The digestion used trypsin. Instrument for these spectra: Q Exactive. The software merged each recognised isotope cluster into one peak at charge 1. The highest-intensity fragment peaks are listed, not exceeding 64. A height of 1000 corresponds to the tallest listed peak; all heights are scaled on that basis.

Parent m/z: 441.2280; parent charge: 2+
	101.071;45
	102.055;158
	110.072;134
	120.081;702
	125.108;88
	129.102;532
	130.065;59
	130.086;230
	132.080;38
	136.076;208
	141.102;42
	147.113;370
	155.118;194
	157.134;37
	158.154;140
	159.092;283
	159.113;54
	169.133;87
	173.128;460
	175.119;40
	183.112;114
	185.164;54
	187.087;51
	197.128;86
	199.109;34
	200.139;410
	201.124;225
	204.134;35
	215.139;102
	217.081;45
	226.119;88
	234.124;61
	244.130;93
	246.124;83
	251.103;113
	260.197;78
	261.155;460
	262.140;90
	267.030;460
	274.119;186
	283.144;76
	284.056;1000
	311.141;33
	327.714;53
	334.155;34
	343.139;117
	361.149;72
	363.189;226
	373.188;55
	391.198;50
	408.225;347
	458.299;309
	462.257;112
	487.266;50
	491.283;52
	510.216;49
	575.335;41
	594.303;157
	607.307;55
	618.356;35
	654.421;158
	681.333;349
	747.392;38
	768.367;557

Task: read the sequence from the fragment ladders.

The precursor at m/z 441.2280 with charge 2+ has a neutral mass of 880.441 Da.

y ladder, starting at 19.018 for water plus a proton, read from the C-terminus:
y1 147.113: +128.095 = K
y2 261.155: +114.042 = N
y3 408.225: +147.070 = F
y4 594.303: +186.078 = W
y5 681.333: +87.030 = S
y6 768.367: +87.034 = S
How far from the last y ion to MH+? 113.08 = L/I

Calculated mass 880.444 Da; matched peptide LSSWFNK. Note that the steps do not separate L from I.

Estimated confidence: confident
Annotated peaks: 120.081 [immonium F] | 768.367 [y6] | 129.102 [y1-H2O] | 173.128 [a2] | 261.155 [y2] | 147.113 [y1] | 681.333 [y5] | 408.225 [y3] | 159.092 [immonium W] | 130.086 [y1-NH3] | 201.124 [b2] | 274.119 [internal SW] | 594.303 [y4] | 343.139 [internal SSW-H2O] | 183.112 [b2-H2O] | 244.130 [y2-NH3] | 246.124 [internal SW-CO] | 361.149 [internal SSW] | 391.198 [y3-NH3] | 334.155 [internal WF]